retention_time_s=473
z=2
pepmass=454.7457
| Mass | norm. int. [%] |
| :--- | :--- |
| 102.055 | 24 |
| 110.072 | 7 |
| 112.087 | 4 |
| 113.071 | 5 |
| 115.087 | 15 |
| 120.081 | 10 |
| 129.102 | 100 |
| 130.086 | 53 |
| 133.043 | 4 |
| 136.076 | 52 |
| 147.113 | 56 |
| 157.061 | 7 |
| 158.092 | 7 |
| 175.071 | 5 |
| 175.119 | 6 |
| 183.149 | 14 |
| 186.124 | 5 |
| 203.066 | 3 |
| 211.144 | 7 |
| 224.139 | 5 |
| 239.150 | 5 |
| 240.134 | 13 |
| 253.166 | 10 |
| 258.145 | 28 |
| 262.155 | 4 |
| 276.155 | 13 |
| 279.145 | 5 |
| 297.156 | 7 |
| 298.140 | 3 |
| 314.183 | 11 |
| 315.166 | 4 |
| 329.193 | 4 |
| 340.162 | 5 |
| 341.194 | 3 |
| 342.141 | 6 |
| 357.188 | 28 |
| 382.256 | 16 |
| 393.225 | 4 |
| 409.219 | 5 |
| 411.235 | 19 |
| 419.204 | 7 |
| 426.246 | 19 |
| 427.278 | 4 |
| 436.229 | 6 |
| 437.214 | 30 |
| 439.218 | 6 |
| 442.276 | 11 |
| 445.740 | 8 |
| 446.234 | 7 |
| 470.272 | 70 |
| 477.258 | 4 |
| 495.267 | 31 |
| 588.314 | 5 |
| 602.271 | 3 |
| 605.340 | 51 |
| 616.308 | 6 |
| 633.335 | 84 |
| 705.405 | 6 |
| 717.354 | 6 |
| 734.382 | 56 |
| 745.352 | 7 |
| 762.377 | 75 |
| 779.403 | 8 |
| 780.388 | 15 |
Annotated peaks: [(147.113, "y1 +K"), (276.155, "y2 +E"), (439.218, "y3 +Y"), (357.188, "b3 +RAE"), (470.272, "b4 +L"), (633.335, "b5 +Y"), (762.377, "b6 +E"), (129.102, "y1-18"), (130.086, "y1-17"), (258.145, "y2-18"), (340.162, "b3-17"), (616.308, "b5-17"), (745.352, "b6-17"), (329.193, "a3"), (442.276, "a4"), (605.340, "a5"), (734.382, "a6"), (445.740, "prec-18(2+)"), (446.234, "prec-17(2+)"), (102.055, "imm(E)"), (112.087, "imm(R-17)"), (136.076, "imm(Y)")]
Matches:
* RAELYEK: 0.98
Modifications: none
Theoretical neutral mass: 907.4763 Da
Mass error: +0.6 ppm
Matched intensity: 67%
Backbone bonds with an ion: 4 of 6
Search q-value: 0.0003
Protein match: Tetratricopeptide repeat protein 1 (TTC1, Q99614)
Measured neutral mass: 907.477 Da
Residues whose order the peaks leave open: R1-E3

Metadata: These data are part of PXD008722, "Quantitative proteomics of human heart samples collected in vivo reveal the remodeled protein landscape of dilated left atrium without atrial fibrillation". The sample comes from Homo sapiens. Sample conditions: material: right atrium biopsy; clinical group: mitral valve regurgitation; fraction: 10. Digestion protease: trypsin. MS/MS on Q Exactive, fragmentation by HCD.